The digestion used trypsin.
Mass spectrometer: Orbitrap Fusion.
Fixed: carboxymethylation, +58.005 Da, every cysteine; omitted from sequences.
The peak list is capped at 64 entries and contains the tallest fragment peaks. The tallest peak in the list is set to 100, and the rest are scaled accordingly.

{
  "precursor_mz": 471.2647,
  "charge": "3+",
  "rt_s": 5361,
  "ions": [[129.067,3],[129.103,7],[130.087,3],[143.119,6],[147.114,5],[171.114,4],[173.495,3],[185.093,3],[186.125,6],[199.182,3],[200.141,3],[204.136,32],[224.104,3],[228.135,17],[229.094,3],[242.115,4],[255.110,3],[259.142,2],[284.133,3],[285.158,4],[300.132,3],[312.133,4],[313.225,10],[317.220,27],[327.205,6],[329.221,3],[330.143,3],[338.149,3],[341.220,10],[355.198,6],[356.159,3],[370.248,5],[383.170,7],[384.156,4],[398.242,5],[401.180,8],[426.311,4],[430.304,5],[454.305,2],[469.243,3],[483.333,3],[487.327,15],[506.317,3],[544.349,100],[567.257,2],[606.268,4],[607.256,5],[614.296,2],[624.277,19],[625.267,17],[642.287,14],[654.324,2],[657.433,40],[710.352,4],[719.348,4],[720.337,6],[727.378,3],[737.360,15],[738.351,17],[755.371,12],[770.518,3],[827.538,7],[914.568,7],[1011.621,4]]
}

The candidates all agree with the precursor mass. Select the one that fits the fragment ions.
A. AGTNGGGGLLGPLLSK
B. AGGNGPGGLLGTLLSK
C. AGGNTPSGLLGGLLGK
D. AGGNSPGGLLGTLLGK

C
Matched fragment ions of the b and y series: 5 for A, 3 for B, 18 for C and 6 for D.

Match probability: 0.90
Identified fragments: 129.07 [b2] | 129.10 [y1-H2O] | 130.09 [y1-NH3] | 143.12 [internal-GL-CO] | 147.11 [y1] | 171.11 [internal-GL] | 185.09 [internal-PS] | 186.13 [y2-H2O] | 204.14 [y2] | 224.10 [internal-PSG-H2O] | 228.14 [internal-LGG] | 229.09 [internal-GGN] | 242.12 [internal-PSG] | 300.13 [b4] | 317.22 [y3] | 329.22 [y7++] | 330.14 [internal-GGNT] | 341.22 [internal-GLLG] | 355.20 [internal-PSGL] | 383.17 [b5-H2O] | 384.16 [b5-NH3] | 401.18 [b5] | 430.30 [y4] | 487.33 [y5] | 506.32 [y11++] | 544.35 [y6] | 567.26 [b7-H2O] | 614.30 [a8] | 624.28 [b8-H2O] | 625.27 [b8-NH3] | 642.29 [b8] | 657.43 [y7] | 727.38 [a9] | 737.36 [b9-H2O] | 738.35 [b9-NH3] | 755.37 [b9] | 770.52 [y8] | 827.54 [y9] | 914.57 [y10] | 1011.62 [y11]